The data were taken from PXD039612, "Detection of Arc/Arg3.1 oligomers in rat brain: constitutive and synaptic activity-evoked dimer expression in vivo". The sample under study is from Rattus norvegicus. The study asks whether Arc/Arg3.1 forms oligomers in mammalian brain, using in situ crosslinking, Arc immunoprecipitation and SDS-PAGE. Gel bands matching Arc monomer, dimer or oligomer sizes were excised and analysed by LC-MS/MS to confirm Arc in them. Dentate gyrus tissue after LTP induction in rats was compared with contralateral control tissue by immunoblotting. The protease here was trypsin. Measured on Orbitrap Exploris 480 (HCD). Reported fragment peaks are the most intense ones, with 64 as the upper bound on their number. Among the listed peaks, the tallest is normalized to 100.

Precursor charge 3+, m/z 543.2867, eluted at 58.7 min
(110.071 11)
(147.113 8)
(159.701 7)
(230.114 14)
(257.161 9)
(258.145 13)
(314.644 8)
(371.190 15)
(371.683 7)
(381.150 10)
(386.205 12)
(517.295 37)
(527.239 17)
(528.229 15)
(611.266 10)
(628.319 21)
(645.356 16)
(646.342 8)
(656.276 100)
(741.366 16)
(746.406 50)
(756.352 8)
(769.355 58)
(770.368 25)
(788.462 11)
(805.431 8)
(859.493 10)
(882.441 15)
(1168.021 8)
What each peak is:
147.113 → y1
517.295 → y4
645.356 → y5
746.406 → y6
859.493 → y7
527.239 → b4
656.276 → b5
769.355 → b6
882.441 → b7
741.366 → b12^2
257.161 → y2-H2O
258.145 → y2-NH3
386.205 → y3-H2O
628.319 → y5-NH3
230.114 → internal-TQ
371.190 → internal-QLE
381.150 → internal-HNE
110.071 → imm(H)
Interpretation: (cam)-AFHNELLTQLEQK
How sure: 60%
Not ruled out: AFH(cam)NELLTQLEQK - 15%
Localization is not certain.
Precursor neutral mass: 1626.838 Da